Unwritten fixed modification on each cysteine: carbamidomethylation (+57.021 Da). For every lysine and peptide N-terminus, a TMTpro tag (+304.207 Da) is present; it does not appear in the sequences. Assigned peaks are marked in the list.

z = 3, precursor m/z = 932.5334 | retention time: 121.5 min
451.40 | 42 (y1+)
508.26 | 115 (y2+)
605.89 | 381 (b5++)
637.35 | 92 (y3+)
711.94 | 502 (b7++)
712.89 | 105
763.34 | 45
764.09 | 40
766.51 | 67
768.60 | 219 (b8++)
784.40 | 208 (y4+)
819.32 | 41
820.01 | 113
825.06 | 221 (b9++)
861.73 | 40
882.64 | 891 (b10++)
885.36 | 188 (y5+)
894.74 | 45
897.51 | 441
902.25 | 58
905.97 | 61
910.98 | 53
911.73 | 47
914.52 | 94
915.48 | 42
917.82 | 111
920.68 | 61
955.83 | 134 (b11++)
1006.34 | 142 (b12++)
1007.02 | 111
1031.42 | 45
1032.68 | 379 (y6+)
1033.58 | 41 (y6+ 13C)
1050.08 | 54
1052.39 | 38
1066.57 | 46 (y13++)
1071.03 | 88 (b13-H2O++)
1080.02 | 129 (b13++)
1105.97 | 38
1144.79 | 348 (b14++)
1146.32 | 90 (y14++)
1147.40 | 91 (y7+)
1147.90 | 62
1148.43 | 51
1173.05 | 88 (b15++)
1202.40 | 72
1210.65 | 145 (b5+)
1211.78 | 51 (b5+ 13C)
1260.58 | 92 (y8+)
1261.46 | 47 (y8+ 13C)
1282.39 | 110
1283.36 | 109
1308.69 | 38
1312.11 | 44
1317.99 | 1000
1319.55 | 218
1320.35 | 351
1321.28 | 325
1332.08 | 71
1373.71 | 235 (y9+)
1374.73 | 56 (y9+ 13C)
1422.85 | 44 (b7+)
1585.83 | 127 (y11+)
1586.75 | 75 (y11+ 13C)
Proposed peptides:
1. SLCLKPDLLDFTFEGK: 99%
Formula: C110[13C]21H210N22[15N]6O35S
Monoisotopic mass: 2794.5761 Da
Error: +0.8 ppm
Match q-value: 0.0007
Protein's organism: Mus musculus
Precursor neutral mass: 2794.578 Da
Peptide ends: one end was not made by the enzyme

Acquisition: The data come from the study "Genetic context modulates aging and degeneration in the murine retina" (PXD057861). Sample organism: Mus musculus. Conditions of this sample: material: retina; mixed conditions: nine mouse strains at 4, 12 and 18 months, both sexes, plus pooled carrier channel. Enzymatic digestion was performed using trypsin. Setup: Orbitrap Eclipse, CID. The fragment scans are low resolution (about ±0.5 m/z).